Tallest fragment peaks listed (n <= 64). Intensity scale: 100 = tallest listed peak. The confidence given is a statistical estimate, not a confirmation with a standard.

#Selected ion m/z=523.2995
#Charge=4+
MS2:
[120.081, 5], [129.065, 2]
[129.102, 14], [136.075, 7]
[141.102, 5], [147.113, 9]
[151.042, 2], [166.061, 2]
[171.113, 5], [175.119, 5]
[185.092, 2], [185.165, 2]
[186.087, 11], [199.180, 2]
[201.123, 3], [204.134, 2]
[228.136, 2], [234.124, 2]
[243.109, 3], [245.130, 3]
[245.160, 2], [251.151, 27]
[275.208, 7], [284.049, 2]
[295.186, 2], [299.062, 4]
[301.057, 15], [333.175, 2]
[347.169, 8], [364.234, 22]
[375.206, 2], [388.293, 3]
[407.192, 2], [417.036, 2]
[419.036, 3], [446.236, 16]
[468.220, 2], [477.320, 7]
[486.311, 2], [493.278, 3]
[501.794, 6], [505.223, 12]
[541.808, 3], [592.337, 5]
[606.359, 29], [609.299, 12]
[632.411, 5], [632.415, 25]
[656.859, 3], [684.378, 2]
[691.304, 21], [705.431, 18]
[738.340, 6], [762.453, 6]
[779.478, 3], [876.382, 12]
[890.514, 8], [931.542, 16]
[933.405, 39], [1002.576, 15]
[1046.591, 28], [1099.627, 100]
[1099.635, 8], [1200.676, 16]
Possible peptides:
  LHIIEVGQTPAGNQPFLKK - 99%
Modifications: none
Formula: C96H156N26O26
Neutral mass: 2089.169 Da
Fragment ions: 1099.627 y10; 606.359 b5; 251.151 b2; 632.415 y5; 364.234 b3; 705.431 b6; 1200.676 y11; 931.542 y8; 1002.576 y9; 129.102 y1-H2O; 186.087 int GQ; 147.113 y1; 890.514 b8; 477.320 b4; 275.208 y2; 762.453 b7; 501.794 y9++; 120.081 imm. F; 493.278 y9-NH3++; 245.130 int PF; 656.859 b13-H2O++; 388.293 y3; 541.808 y10-NH3++; 243.109 int NQ; 684.378 y13-H2O++; 468.220 int PAGNQ; 129.065 int AG; 486.311 int PFLK

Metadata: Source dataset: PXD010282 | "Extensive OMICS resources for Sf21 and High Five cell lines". Organisms in this study: Spodoptera frugiperda and Trichoplusia ni. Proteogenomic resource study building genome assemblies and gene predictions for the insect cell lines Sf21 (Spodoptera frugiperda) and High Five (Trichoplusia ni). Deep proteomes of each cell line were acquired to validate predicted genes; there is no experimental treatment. Digestion of the proteins employed trypsin. Charge deconvolution was applied to those fragments whose charge was readable.